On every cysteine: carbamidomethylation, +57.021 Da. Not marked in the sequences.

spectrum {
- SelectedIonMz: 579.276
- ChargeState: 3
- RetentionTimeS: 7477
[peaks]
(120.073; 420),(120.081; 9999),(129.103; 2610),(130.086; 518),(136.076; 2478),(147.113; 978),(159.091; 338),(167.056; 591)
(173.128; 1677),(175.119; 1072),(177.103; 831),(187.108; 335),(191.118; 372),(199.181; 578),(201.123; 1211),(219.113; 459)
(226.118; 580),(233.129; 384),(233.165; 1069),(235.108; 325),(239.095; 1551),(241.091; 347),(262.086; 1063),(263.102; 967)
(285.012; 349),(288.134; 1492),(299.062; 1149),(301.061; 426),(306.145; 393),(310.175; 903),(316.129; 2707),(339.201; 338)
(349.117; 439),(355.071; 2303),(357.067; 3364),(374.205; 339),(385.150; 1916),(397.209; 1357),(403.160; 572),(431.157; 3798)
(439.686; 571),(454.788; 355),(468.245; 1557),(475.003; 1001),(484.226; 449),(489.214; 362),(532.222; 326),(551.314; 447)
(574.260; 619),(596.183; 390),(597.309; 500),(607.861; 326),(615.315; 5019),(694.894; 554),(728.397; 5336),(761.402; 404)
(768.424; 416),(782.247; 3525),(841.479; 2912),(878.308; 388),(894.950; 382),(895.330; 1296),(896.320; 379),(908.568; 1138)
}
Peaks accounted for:
120.08 → immonium F
129.10 → y1-H2O
130.09 → y1-NH3
136.08 → immonium Y
147.11 → y1
191.12 → internal FA-CO
219.11 → internal FA
262.09 → b2
288.13 → internal FAS-H2O
306.15 → internal FAS
310.18 → y2
349.12 → b3
397.21 → y3
468.25 → y4
596.18 → b5
597.31 → y5-H2O
615.32 → y5
728.40 → y6
782.25 → b7
841.48 → y7
878.31 → b8-NH3
895.33 → b8
First choice: M[Oxidation]NSSCADILLFASYK - confident
PTMs: oxidation on M1
Bond coverage: 11 of 14
Source protein: Pre-mRNA-processing-splicing factor 8 (PRPF8, Q6P2Q9)
Order not fixed by the main ion series: M1-N2, S4-C5, A6-D7

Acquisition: Taxonomy: Homo sapiens. Sample conditions: strain: HEK293T; material: cells. For digestion, trypsin was used. Fragmentation | HCD.